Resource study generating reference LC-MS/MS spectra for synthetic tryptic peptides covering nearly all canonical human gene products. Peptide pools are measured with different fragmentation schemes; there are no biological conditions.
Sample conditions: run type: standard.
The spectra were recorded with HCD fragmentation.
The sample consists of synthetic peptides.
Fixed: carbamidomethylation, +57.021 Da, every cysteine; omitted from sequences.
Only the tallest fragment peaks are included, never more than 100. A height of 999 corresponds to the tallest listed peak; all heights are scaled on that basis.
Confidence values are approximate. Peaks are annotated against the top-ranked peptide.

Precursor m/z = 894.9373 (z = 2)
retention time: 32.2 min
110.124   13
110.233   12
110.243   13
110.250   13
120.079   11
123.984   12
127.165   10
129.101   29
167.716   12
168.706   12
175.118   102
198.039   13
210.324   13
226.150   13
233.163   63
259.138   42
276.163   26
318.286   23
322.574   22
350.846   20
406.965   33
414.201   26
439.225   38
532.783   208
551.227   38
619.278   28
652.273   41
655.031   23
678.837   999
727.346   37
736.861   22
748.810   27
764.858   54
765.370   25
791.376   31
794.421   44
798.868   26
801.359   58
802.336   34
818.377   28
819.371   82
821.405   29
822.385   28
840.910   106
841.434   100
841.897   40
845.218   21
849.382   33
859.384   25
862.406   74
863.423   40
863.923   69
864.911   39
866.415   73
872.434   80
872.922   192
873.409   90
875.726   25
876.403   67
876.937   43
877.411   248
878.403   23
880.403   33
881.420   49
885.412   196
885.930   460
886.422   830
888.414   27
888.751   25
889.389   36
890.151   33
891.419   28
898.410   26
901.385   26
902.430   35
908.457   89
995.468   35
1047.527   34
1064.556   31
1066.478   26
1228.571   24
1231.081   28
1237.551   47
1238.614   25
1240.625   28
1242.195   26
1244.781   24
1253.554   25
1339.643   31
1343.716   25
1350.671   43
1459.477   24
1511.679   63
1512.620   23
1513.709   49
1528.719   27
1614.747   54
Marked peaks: y11^2 678.84; parent-17^2 886.42; parent-18^2 885.93; y9^2 532.78; y1 175.12; y8 908.46; y13-17 1511.68; a2 233.16; y13^2 764.86; b14 1614.75; b7 881.42; b13 1513.71; b11 1237.55; y7 794.42; y2-17 259.14; y3 439.23; y12-18^2 727.35; b8 995.47; y9-17 1047.53; y11-17 1339.64; y9 1064.56; y14^2 821.41; y8-17 891.42; b11^2 619.28; y13 1528.72; y2 276.16; b14-18^2 798.87; b9 1066.48; imm(F) 120.08
Top candidate: FIGDYERNAGNLYTR
Probability correct: 99%
Next best: none found
Molecular formula: C79H117N23O25
Precursor mass error: +0.5 ppm
Intensity explained: 56%
Cleavages seen: 11 of 14
Measured neutral mass: 1787.860 Da